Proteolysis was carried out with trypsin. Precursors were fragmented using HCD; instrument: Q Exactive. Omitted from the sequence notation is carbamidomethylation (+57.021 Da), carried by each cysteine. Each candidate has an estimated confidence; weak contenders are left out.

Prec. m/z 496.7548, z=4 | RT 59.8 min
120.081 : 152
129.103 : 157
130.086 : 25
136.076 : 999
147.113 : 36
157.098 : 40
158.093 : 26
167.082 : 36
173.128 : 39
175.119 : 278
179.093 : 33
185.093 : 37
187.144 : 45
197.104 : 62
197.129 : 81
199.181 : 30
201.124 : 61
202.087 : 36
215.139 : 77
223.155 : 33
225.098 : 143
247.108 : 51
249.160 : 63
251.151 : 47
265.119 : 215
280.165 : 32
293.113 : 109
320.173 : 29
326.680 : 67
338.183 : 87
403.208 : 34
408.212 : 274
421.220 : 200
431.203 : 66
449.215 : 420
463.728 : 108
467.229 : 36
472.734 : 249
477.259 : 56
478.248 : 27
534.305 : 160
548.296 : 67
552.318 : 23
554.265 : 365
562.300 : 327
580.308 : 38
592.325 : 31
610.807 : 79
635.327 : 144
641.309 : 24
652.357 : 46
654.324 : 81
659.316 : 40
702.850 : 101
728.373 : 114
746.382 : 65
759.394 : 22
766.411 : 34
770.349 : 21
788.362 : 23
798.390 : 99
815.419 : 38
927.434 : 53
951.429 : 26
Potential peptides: {"ELSHLPSLYEYSAYRR": "confident"}
Modified residues: none
Elemental formula: C90H134N24O27
Theoretical neutral mass: 1982.9850 Da
Mass error: +2.6 ppm
Backbone bonds with an ion: 9 of 15
Measured neutral mass: 1982.990 Da
Stretches of unproven order: E1-H4, S12-R15
Peak assignments:
mz,ion
136.076,imm(Y)
157.098,int(PS-CO)
158.093,y1-NH3
167.082,int(PS-H2O)
173.128,int(LS-CO)
175.119,y1
185.093,int(PS)
197.104,int(SH-CO)
201.124,int(LS)
215.139,a2
223.155,int(HL-CO)
225.098,int(SH)
251.151,int(HL)
265.119,int(YE-CO)
293.113,int(YE)
320.173,int(YR)
326.680,y5(2+)
338.183,int(LSH)
408.212,y6(2+)
449.215,b4-H2O
463.728,y7-H2O(2+)
467.229,b4
472.734,y7(2+)
477.259,y3-NH3
548.296,y4-NH3
552.318,a5
554.265,y8(2+)
562.300,b5-H2O
580.308,b5
610.807,y9(2+)
635.327,y5-NH3
652.357,y5
654.324,y10(2+)
702.850,y11(2+)
746.382,b7-H2O
759.394,y12(2+)
798.390,y6-NH3
815.419,y6
927.434,y7-NH3